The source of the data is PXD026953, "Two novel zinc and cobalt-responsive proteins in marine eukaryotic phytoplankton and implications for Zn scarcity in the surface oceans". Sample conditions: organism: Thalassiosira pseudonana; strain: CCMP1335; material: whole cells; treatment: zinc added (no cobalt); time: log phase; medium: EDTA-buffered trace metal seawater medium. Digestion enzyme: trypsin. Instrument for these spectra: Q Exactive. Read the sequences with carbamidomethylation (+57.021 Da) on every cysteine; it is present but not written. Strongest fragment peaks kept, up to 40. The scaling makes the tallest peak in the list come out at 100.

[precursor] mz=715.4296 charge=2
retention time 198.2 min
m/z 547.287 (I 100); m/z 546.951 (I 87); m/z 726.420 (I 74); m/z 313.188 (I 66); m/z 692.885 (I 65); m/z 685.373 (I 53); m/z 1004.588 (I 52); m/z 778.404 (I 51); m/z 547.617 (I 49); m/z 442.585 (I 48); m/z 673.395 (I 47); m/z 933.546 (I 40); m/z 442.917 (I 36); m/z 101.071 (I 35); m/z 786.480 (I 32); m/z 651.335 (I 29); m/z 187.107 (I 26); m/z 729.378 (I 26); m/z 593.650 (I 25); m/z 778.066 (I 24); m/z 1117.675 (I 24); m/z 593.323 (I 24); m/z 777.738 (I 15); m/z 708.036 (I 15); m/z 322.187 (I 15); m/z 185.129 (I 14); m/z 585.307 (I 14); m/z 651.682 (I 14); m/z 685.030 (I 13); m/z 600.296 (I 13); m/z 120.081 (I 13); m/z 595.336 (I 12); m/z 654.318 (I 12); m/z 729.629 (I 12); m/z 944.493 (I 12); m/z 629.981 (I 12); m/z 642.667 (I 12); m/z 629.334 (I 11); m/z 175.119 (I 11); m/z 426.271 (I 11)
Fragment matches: y1 +R (175.119), y6 (673.395), y7 +L (786.480), y8 +F (933.546), y9 +A (1004.588), y10 +L (1117.675), b2 +IA (185.129), b3 +Q (313.188), b4 +L (426.271), imm. Q (101.071), imm. F (120.081)
Best hit: IAQLAFLGNIITR
How sure: 99%
Chemical formula: C66H112N18O17; Monoisotopic mass: 1428.8453 Da; Precursor mass error: -0.4 ppm; Matched intensity: 28%; Observed mass: 1428.845 Da; Order not fixed by the main ion series: I1-A2, G8-T12